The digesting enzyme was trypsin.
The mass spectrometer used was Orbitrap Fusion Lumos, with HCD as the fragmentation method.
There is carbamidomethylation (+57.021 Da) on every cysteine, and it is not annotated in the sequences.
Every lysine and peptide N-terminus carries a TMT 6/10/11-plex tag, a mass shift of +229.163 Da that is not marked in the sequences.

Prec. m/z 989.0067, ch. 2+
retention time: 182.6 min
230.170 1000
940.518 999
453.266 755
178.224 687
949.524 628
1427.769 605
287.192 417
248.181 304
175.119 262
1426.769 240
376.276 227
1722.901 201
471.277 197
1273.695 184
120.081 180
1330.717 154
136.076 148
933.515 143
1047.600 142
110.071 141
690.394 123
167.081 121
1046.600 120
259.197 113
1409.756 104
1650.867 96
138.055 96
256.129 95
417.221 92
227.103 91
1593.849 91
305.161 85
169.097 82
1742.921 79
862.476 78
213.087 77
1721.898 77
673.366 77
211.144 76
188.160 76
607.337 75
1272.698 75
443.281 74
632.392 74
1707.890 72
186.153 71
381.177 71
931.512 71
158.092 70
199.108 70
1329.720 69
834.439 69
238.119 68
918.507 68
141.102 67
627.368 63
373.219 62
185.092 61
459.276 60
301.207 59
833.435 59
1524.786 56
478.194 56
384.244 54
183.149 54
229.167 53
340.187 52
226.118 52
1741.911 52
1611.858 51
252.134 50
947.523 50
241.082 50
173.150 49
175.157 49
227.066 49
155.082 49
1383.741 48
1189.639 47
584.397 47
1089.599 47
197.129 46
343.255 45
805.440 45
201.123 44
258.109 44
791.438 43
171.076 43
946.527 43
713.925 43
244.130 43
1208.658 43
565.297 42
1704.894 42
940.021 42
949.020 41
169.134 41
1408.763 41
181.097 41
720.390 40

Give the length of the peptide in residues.
It contains 17 residues.

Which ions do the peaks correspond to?
175.119: y1 +R; 690.394: y6; 791.438: y7 +T; 862.476: y8 +A; 933.515: y9 +A; 1046.600: y10 +L; 1272.698: y12 +PE; 1329.720: y13 +G; 1426.769: y14 +P; 287.192: b1 +G; 384.244: b2 +P; 158.092: y1-NH3; 305.161: y2-NH3; 673.366: y6-NH3; 1408.763: y14-H2O; 453.266: b3-H3PO4; 607.337: b5-H3PO4; 833.435: b7-H3PO4; 946.527: b8-H3PO4; 1189.639: b11-H3PO4; 259.197: a1; 940.021: precursor-H3PO4++; 226.118: internal AAT-H2O; 238.119: internal PAS-H2O; 244.130: internal AAT; 252.134: internal PGP; 256.129: internal PAS; 340.187: internal PEL; 381.177: internal PGPE; 565.297: internal PGPELA; 120.081: imm F; 230.170: tag ion; 947.523: b8-H3PO4 isotope; 1047.600: y10 isotope

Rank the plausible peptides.
GPS[Phospho]PGPELAATPASIFR
Estimated confidence: high

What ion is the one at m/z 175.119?
m/z 175.119: y1, the last residue (R), charge 1+.

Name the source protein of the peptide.
GAS2-like protein 1 (Gas2l1, Q8JZP9), residues 491 to 507.